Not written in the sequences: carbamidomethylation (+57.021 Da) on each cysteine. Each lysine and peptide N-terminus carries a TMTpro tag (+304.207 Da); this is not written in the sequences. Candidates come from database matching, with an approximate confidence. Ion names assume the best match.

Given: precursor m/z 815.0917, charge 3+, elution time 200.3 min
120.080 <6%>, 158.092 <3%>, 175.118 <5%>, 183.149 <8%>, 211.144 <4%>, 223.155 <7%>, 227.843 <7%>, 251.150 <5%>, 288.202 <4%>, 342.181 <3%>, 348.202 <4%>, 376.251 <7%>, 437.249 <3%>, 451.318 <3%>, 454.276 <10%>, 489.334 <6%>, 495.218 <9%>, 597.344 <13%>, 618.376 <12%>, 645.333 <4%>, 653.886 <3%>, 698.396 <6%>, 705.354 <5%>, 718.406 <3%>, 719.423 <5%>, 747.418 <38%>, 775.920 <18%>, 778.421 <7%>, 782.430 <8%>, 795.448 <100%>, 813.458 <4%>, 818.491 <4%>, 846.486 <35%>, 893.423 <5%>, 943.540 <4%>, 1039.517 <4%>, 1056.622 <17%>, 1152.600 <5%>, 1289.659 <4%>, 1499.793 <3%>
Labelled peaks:
120.080: F immonium
158.092: y1-NH3
175.118: y1
183.149: int PI-CO
211.144: int PI
223.155: int IH-CO
251.150: int IH
288.202: y2
342.181: int PPF
348.202: int PIH
376.251: b1
454.276: y4-H3PO4
489.334: b2
495.218: int HIED
597.344: b8^2
618.376: b3
645.333: y11-H3PO4^2
653.886: b9^2
698.396: y6-H3PO4
705.354: int PIHIED
718.406: b10^2
719.423: a4
747.418: b4
775.920: b11^2
782.430: precursor-H3PO4^3
795.448: y7-H3PO4
818.491: a5
846.486: b5
893.423: y7
943.540: b6
1039.517: y9-H3PO4
1056.622: b7
1152.600: y10-H3PO4
1289.659: y11-H3PO4
1499.793: y13-H3PO4
What it could be: {"ALEEVPIHIEDPPFPS(+79.97)LR": 0.99}
Modifications: phosphorylation on S16; Organism: Homo sapiens; Observed mass: 2442.253 Da; Residues the ladder does not order: P12-S16

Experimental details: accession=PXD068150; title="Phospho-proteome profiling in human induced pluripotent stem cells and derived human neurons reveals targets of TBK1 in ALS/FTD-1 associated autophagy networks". The material is from Homo sapiens. Cell pellets lysed in guanidine HCl, reduced, alkylated, LysC/trypsin digested, TMTpro 18-plex labelled and pooled; TiO2 phosphopeptide enrichment with flow-through kept; high-pH reversed-phase fractionation; Orbitrap LC-MS/MS with HCD MS2. Recorded for this sample: method: TMTpro 18-plex, Orbitrap HCD MS2. Proteolysis: trypsin. Precursor fragmentation: HCD.